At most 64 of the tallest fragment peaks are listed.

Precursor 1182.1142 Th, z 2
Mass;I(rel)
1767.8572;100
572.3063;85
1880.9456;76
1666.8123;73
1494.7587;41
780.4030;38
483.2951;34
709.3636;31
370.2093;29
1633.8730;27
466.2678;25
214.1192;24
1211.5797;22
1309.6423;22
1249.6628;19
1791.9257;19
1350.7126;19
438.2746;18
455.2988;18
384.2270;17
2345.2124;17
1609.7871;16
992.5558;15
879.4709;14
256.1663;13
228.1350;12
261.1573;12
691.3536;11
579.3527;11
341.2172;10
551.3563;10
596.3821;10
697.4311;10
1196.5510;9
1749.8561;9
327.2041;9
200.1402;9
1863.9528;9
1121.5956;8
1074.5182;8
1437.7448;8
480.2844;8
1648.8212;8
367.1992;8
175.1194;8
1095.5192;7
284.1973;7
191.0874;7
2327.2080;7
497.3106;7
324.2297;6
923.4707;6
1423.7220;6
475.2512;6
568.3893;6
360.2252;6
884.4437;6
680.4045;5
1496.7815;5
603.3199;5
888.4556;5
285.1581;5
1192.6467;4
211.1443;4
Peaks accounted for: 261.16 is y2 +NK, 360.23 is y3 +V, 475.25 is y4 +D, 572.31 is y5 +P, 709.36 is y6 +H, 780.40 is y7 +A, 879.47 is y8 +V, 992.56 is y9 +L, 1121.60 is y10 +E, 1192.65 is y11 +A, 1249.66 is y12 +G, 1350.71 is y13 +T, 1437.74 is y14 +S, 1494.76 is y15 +G, 1609.79 is y16 +D, 1666.81 is y17 +G, 1767.86 is y18 +T, 1880.95 is y19 +L, 256.17 is b3 +GVV, 370.21 is b4 +N, 483.30 is b5 +I, 596.38 is b6 +L, 697.43 is b7 +T, 1791.93 is b19, 691.35 is y6-H2O, 1749.86 is y18-H2O, 466.27 is b5-NH3, 579.35 is b6-NH3, 680.40 is b7-NH3, 455.30 is a5, 200.14 is internal NI-CO, 214.12 is internal VN, 228.14 is internal NI, 284.20 is internal LVA, 327.20 is internal VNI, 341.22 is internal NIL
Top hit: GVVNILTGDGSTGAELVAHPDVNK - confident, 99%
Formula: C101H167N29O36 | Mass error: +0.4 ppm | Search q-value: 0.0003 | Source protein: Aldehyde dehydrogenase AldA (aldA, A0ABY3YZF7) | Position in protein: 206-229 | Organism: Streptomyces rimosus | Order not shown by the fragments: G1-V3, N23-K24

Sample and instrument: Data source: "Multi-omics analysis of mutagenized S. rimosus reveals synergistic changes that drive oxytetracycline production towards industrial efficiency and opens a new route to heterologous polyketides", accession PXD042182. Material from Streptomyces rimosus subsp. rimosus was analysed. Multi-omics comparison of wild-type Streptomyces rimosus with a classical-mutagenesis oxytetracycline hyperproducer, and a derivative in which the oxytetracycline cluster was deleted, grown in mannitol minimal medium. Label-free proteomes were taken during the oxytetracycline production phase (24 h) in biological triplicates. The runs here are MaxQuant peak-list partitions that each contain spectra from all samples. Proteolysis: trypsin. The instrument was Q Exactive HF. Charge deconvolution was applied to those fragments whose charge was readable.